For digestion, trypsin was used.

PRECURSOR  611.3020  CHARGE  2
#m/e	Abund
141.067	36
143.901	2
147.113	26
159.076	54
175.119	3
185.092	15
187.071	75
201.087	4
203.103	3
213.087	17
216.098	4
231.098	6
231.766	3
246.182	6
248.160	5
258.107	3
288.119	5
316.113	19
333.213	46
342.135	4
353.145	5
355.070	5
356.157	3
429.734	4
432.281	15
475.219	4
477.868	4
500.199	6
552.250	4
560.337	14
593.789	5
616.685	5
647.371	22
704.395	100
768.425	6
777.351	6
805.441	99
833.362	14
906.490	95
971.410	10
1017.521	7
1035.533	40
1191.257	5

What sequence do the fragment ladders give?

The precursor m/z of 611.3020 at charge 2+ translates to a neutral mass of 1220.589 Da.

The y ions, taken from the C-terminus, build up from water plus a proton (19.018):
y1 147.113: +128.095 = K
y2 246.182: +99.069 = V
y3 333.213: +87.031 = S
y4 432.281: +99.068 = V
y5 560.337: +128.056 = Q
y6 647.371: +87.034 = S
y7 704.395: +57.024 = G
y8 805.441: +101.046 = T
y9 906.490: +101.049 = T
y10 1035.533: +129.043 = E
Taking the last y ion from MH+ leaves 186.06 = a gap that may be W, or A + D, or E + G (this step gives no order)

From the N-terminus, the b series, with one proton (1.007) as its origin:
b? 187.071: +186.064 = a gap that may be W, or A + D, or E + G (this step gives no order)
b? 316.113: +129.042 = E

Result: {186.064}ETTGSQVSVK, incomplete where a mass is shown.

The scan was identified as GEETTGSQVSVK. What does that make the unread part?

Gap 186.064 -> GE (186.064)
Peptide mass: 1220.588 Da (calculated).

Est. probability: 99%
Assignments:
mz,ion
147.113,y1
159.076,a2
185.092,int TT-H2O
187.071,b2
203.103,int TT
213.087,int ET-H2O
216.098,int SQ
231.098,int ET
246.182,y2
288.119,a3
316.113,b3
333.213,y3
432.281,y4
500.199,b5-H2O
560.337,y5
647.371,y6
704.395,y7
805.441,y8
906.490,y9
1017.521,y10-H2O
1035.533,y10